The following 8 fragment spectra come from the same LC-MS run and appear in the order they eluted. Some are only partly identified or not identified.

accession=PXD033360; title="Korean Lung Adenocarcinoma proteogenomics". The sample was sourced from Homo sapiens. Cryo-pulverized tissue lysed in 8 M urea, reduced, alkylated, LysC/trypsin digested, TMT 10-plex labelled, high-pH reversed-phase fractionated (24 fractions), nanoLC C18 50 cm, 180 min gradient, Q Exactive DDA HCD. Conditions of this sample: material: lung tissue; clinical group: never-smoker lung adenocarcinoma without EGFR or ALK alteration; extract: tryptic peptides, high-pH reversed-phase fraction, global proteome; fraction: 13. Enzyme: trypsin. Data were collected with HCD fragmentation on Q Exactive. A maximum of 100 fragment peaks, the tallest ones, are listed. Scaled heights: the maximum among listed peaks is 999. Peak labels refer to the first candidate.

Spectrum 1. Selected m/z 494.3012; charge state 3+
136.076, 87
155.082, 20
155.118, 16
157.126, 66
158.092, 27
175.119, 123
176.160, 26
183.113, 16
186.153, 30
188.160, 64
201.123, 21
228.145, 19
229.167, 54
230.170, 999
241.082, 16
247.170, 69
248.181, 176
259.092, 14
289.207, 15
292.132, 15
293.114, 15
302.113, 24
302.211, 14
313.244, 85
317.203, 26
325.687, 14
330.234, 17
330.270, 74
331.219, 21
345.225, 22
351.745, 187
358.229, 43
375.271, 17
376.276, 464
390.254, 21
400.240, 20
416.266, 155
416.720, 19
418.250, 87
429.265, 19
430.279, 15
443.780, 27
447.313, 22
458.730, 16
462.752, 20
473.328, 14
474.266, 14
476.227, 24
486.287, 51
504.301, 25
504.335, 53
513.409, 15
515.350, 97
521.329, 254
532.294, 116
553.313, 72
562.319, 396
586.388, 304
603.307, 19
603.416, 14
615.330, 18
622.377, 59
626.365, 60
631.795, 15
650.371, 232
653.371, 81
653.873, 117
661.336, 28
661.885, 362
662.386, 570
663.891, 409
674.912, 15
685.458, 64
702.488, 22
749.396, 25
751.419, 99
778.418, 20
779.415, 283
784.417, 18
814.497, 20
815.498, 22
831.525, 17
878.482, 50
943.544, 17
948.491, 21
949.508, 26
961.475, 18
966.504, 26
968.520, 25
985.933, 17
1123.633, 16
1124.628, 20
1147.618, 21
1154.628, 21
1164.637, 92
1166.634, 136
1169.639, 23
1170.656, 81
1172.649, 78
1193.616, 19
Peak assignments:
376.276: y1+ +K(tmt)
603.416: y3+ +AR
302.211: y3++
702.488: y4+ +V
351.745: y4++
831.525: y5+ +E
416.266: y5++
1123.633: y7+ +YE
562.319: y7++
521.329: b2+ +K(tmt)Y
650.371: b3+ +E
325.687: b3++
779.415: b4+ +E
878.482: b5+ +V
553.313: b7++ +AR
515.350: y2-NH3+
586.388: y3-NH3+
685.458: y4-NH3+
814.497: y5-NH3+
943.544: y6-NH3+
504.301: b2-NH3+
330.270: a1+
622.377: a3+
751.419: a4+
136.076: Y immonium
230.170: whole tag
1124.628: y7+ 13C
Proposed sequence: K(tmt)YEEVARK(tmt)
Reliability: 0.70
Alternative assignments: (tmt)-KYEEVARK(tmt) (0.20)
The doubt is over which residue is modified.

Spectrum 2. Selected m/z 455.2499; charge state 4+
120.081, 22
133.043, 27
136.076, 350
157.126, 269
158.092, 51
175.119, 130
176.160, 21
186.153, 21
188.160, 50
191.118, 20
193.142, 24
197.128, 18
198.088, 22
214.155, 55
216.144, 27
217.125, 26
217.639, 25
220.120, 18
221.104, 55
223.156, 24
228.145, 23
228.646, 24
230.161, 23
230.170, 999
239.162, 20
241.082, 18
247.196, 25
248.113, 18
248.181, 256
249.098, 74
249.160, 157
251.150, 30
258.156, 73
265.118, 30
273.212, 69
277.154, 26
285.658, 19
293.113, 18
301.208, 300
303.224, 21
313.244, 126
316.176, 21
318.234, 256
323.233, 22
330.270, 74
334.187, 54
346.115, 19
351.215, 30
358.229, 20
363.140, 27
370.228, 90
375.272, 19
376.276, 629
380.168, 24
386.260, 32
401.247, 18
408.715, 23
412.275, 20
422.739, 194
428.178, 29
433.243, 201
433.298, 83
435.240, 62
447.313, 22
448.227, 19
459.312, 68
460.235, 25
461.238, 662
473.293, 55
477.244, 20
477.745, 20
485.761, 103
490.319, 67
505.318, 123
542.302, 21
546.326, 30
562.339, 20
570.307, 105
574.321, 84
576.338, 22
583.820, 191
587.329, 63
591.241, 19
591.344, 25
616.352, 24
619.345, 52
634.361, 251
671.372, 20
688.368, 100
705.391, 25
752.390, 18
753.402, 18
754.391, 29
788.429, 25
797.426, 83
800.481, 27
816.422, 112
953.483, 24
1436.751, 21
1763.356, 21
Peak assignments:
376.276: y1+ +K(tmt)
490.319: y2+ +N
301.208: b1+ +(tmt)-A
461.238: b2+ +C(cam)
574.321: b3+ +I
688.368: b4+ +N
816.422: b5+ +Q
953.483: b6+ +H
477.244: b6++
473.293: y2-NH3+
800.481: y5-CH4SO+
273.212: a1+
433.243: a2+
546.326: a3+
788.429: a5+
380.168: int(NQH)
133.043: C(cam) immonium
230.170: whole tag
477.745: b6++ 13C
Proposed sequence: (tmt)-AC(cam)INQHLM(ox)NNK(tmt) selected as M+1
Reliability: 0.85

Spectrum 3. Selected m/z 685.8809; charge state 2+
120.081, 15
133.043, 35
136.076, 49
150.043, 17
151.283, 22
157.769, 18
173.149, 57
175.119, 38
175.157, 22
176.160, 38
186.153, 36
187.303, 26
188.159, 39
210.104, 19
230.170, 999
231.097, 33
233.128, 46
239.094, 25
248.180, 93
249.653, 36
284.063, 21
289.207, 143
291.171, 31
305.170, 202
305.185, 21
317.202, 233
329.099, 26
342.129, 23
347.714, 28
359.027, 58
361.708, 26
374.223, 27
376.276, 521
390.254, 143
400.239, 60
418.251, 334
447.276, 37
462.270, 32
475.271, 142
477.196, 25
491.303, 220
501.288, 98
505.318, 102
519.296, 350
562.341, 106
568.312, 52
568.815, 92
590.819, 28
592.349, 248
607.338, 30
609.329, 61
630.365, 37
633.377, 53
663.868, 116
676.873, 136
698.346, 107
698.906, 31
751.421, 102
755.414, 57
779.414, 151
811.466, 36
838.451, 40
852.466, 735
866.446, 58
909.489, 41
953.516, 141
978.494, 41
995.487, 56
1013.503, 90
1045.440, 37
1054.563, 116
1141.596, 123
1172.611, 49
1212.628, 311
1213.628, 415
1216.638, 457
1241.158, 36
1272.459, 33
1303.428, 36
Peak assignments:
376.276: y1+ +K(tmt)
505.318: y2+ +E
592.349: y3+ +S
755.414: y4+ +Y
852.466: y5+ +P
953.516: y6+ +T
1054.563: y7+ +T
317.202: b1+ +(tmt)-S
418.251: b2+ +T
519.296: b3+ +T
779.414: b5+ +PY
866.446: b6+ +S
995.487: b7+ +E
400.239: b2-H2O+
501.288: b3-H2O+
289.207: a1+
390.254: a2+
491.303: a3+
751.421: a5+
838.451: a6+
676.873: p-H2O++
477.196: int(PYSE)
136.076: Y immonium
230.170: whole tag
Proposed sequence: (tmt)-STTPYSEK(tmt)
Reliability: 0.99

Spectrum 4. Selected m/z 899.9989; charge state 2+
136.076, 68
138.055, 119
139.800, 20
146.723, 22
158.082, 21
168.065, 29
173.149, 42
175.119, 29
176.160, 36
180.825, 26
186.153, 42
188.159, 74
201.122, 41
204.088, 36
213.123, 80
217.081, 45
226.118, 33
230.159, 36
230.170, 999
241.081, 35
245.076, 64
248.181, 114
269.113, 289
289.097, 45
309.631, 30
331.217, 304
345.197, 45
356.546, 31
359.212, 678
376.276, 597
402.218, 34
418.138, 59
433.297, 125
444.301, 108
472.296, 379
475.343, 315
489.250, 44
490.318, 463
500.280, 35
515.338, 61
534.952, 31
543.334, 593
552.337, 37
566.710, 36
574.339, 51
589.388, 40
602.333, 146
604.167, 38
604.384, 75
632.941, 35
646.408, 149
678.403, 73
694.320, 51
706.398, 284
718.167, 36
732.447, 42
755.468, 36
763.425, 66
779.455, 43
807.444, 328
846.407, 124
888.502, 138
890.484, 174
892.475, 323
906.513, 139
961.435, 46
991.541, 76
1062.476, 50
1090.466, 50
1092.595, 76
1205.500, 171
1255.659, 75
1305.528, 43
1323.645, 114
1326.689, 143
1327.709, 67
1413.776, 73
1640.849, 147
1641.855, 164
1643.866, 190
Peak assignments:
376.276: y1+ +K(tmt)
475.343: y2+ +V
604.384: y3+ +E
732.447: y4+ +Q
892.475: y5+ +C(cam)
991.541: y6+ +V
1092.595: y7+ +T
1255.659: y8+ +Y
1326.689: y9+ +A
359.212: b1+ +(tmt)-E
472.296: b2+ +L
543.334: b3+ +A
706.398: b4+ +Y
807.444: b5+ +T
906.513: b6+ +V
1323.645: b9+ +C(cam)QE
888.502: b6-H2O+
331.217: a1+
444.301: a2+
515.338: a3+
678.403: a4+
779.455: a5+
890.484: p-H2O++
201.122: int(TV)
289.097: int(C(cam)Q)
418.138: int(C(cam)QE)
136.076: Y immonium
230.170: whole tag
Proposed sequence: (tmt)-ELAYTVC(cam)QEVK(tmt) selected as M+1
Reliability: 0.99

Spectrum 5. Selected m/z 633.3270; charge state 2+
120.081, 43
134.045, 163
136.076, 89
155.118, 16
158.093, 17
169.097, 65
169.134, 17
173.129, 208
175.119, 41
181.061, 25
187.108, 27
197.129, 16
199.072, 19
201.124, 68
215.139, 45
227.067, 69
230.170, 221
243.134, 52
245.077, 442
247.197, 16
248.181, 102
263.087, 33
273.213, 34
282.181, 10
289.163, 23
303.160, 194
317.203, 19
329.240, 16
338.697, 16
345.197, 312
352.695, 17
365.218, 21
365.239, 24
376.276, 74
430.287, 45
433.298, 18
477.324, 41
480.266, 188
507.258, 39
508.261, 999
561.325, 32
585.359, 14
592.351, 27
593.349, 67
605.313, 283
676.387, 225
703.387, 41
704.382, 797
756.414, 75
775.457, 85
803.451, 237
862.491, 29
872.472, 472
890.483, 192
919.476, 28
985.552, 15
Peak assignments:
134.045: y1+ +D
263.087: y2+ +E
345.197: b1+ +(tmt)-D
508.261: b2+ +Y
605.313: b3+ +P
704.382: b4+ +V
803.451: b5+ +V
890.483: b6+ +S
245.077: y2-H2O+
872.472: b6-H2O+
985.552: b7-H2O+
317.203: a1+
480.266: a2+
676.387: a4+
775.457: a5+
862.491: a6+
169.097: int(VS-H2O)
169.134: int(PV-CO)
173.129: int(SI-CO)
187.108: int(VS)
197.129: int(PV)
201.124: int(SI)
215.139: int(IE-CO)
243.134: int(IE)
136.076: Y immonium
230.170: whole tag
Proposed sequence: (tmt)-DYPVVSIED
Reliability: 0.99

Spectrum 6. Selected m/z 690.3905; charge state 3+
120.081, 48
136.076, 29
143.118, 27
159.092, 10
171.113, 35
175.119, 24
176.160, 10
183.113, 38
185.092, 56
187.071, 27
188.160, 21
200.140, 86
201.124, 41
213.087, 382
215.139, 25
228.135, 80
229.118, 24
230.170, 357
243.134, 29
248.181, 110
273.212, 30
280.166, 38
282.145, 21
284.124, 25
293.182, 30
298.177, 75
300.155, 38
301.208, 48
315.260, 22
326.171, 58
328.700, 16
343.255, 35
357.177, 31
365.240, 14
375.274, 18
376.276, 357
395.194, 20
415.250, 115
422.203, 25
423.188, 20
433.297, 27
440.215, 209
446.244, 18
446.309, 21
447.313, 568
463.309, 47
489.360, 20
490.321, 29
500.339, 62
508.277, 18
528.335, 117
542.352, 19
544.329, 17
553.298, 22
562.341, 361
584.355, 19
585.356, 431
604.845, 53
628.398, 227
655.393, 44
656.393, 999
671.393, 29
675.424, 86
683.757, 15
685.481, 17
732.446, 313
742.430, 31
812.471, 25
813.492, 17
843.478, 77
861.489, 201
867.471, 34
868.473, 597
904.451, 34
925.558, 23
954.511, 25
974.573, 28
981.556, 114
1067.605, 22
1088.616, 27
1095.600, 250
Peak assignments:
376.276: y1+ +K(tmt)
447.313: y2+ +A
562.341: y3+ +D
675.424: y4+ +L
732.446: y5+ +G
861.489: y6+ +E
974.573: y7+ +I
1088.616: y8+ +N
301.208: b1+ +(tmt)-A
415.250: b2+ +N
528.335: b3+ +L
585.356: b4+ +G
656.393: b5+ +A
868.473: b7+ +PD
981.556: b8+ +I
1095.600: b9+ +N
544.329: y3-H2O+
843.478: y6-H2O+
273.212: a1+
500.339: a3+
628.398: a5+
1067.605: a9+
143.118: int(LG-CO)
171.113: int(LG)
185.092: int(PD-CO)
187.071: int(EG)
200.140: int(NL-CO)
201.124: int(DI-CO)
213.087: int(PD)
215.139: int(IE-CO)
228.135: int(NL)
229.118: int(DI)
243.134: int(IE)
282.145: int(IEG-H2O)
284.124: int(APD)
300.155: int(IEG)
326.171: int(PDI)
357.177: int(NIE)
440.215: int(PDIN)
553.298: int(PDINI)
230.170: whole tag
Proposed sequence: (tmt)-ANLGAPDINIEGLDAK(tmt)
Reliability: 0.99

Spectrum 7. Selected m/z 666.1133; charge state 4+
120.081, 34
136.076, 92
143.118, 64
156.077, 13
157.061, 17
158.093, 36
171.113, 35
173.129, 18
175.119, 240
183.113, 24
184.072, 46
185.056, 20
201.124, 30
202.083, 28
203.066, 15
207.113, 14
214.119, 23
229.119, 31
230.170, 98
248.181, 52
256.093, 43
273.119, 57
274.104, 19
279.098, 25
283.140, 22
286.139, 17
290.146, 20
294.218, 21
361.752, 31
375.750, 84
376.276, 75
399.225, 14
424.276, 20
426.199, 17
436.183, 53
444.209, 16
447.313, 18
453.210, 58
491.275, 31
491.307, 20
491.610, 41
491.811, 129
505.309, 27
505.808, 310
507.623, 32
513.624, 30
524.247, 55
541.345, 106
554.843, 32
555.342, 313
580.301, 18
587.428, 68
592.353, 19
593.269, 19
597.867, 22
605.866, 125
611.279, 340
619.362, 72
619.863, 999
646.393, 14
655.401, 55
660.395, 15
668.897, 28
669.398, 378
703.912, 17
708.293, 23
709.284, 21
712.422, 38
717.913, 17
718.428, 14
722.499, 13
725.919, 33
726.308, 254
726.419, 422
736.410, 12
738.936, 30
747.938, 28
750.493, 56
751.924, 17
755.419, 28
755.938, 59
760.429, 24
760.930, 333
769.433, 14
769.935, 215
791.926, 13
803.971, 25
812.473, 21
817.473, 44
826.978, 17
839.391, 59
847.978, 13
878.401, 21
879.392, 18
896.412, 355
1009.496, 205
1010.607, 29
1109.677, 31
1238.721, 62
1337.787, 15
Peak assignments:
175.119: y1+ +R
290.146: y2+ +D
453.210: y3+ +Y
524.247: y4+ +A
611.279: y5+ +S
726.308: y6+ +D
839.391: y7+ +I
896.412: y8+ +G
1009.496: y9+ +L
587.428: b1+ +(tmt)-K(tmt)
294.218: b1++
750.493: b2+ +Y
375.750: b2++
424.276: b3++ +P
1010.607: b4+ +Y
505.808: b4++
1109.677: b5+ +V
555.342: b5++
1238.721: b6+ +E
619.863: b6++
1337.787: b7+ +V
669.398: b7++
726.419: b8++ +N
769.935: b9++ +S
158.093: y1-NH3+
273.119: y2-NH3+
436.183: y3-NH3+
593.269: y5-H2O+
708.293: y6-H2O+
709.284: y6-NH3+
878.401: y8-H2O+
879.392: y8-NH3+
660.395: b7-H2O++
717.913: b8-NH3++
760.930: b9-H2O++
817.473: b10-H2O++
722.499: a2+
143.118: int(LG-CO)
171.113: int(LG)
173.129: int(SI-CO)
183.113: int(SI-H2O)
184.072: int(NS-H2O)
185.056: int(DS-H2O)
201.124: int(SI)
202.083: int(NS)
203.066: int(DS)
214.119: int(VN)
229.119: int(VE)
256.093: int(DSA-H2O)
274.104: int(DSA)
279.098: int(YD)
286.139: int(GID)
399.225: int(LGID)
136.076: Y immonium
230.170: whole tag
Proposed sequence: (tmt)-K(tmt)YPYVEVNSILGIDSAYDR selected as M+1
Reliability: 0.99

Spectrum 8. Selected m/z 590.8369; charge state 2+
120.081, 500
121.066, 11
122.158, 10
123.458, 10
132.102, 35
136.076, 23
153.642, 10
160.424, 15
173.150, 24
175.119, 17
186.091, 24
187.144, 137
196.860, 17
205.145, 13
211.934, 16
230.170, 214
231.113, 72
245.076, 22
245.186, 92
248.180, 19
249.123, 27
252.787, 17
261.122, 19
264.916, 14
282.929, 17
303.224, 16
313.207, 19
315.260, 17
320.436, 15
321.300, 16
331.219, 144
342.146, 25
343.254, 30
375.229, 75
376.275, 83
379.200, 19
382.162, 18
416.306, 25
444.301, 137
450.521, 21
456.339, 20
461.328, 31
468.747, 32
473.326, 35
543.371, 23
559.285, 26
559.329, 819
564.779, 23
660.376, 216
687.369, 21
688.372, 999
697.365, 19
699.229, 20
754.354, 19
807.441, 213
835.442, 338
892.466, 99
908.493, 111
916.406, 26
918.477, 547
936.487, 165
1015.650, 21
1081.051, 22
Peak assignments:
132.102: y1+ +I
245.186: y2+ +I
331.219: b1+ +(tmt)-T
444.301: b2+ +L
559.329: b3+ +D
688.372: b4+ +E
835.442: b5+ +F
936.487: b6+ +T
918.477: b6-H2O+
303.224: a1+
416.306: a2+
660.376: a4+
807.441: a5+
908.493: a6+
231.113: int(FT-H2O)
245.076: int(DE)
249.123: int(FT)
120.081: F immonium
230.170: whole tag
Proposed sequence: (tmt)-TLDEFTII
Reliability: 0.99